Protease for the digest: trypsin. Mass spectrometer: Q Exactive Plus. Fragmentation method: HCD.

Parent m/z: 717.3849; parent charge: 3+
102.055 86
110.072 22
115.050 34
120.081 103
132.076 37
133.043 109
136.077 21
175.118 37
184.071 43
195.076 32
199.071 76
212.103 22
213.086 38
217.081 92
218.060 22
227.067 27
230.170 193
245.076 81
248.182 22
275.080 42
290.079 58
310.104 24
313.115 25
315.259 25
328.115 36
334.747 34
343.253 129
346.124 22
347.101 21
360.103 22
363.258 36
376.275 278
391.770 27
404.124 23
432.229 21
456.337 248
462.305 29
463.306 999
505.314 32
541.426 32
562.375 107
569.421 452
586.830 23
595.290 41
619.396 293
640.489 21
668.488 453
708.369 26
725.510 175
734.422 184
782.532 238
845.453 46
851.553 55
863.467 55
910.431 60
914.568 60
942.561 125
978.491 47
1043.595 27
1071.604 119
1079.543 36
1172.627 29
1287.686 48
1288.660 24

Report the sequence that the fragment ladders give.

The precursor at m/z 717.3849 with charge 3+ has a neutral mass of 2149.133 Da.

Take water plus a proton (19.018) as the start and read the y series from the C-terminus:
y1 376.275: +357.257 = K(+229.16)
y2 463.306: +87.031 = S
y3 562.375: +99.069 = V
y4 619.396: +57.021 = G
y5 734.422: +115.026 = D
y6 863.467: +129.045 = E
y7 978.491: +115.024 = D
y8 1079.543: +101.052 = T
Going from the last y ion to the whole peptide (MH+): 1070.60 = a gap that this step does not resolve

We read the b series from the N-terminus, starting from a proton (1.007):
b1 343.253: +342.246 = L/I with the terminal +229.16
b2 456.337: +113.084 = L/I
b3 569.421: +113.084 = L/I
b4 668.488: +99.067 = V
b5 725.510: +57.022 = G
b6 782.532: +57.022 = G
b7 942.561: +160.029 = C(+57.02)
b8 1071.604: +129.043 = E
b10 1287.686: +216.082 = perhaps D + T, or E + S (order unknown)

This spectrum was matched to [TMT6plex]-LLLVGGC[Carbamidomethyl]ETDEDGVSK[TMT6plex], which has a computed mass of 2149.134 Da. These steps cannot tell L from I.

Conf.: 99%
Marked peaks: 463.306 [y2]; 668.488 [b4]; 569.421 [b3]; 619.396 [y4]; 376.275 [y1]; 456.337 [b2]; 782.532 [b6]; 230.170 [tag ion]; 734.422 [y5]; 725.510 [b5]; 343.253 [b1]; 942.561 [b7]; 1071.604 [b8]; 133.043 [Imm-C(cam)]; 562.375 [y3]; 217.081 [int TD]; 102.055 [Imm-E]; 245.076 [int DE]; 199.071 [int TD-18]; 914.568 [a7]; 290.079 [int C[Carbamidomethyl]E]; 863.467 [y6]; 1287.686 [b10]; 978.491 [y7]; 845.453 [y6-18]; 275.080 [int GGC[Carbamidomethyl]]; 328.115 [int ETD-18]; 1079.543 [y8]; 115.050 [int GG]; 541.426 [a3]; 227.067 [int DE-18]; 315.259 [a1]; 404.124 [int GGC[Carbamidomethyl]E]; 346.124 [int ETD]; 360.103 [int DED]; 218.060 [int GC[Carbamidomethyl]]; 347.101 [int GC[Carbamidomethyl]E]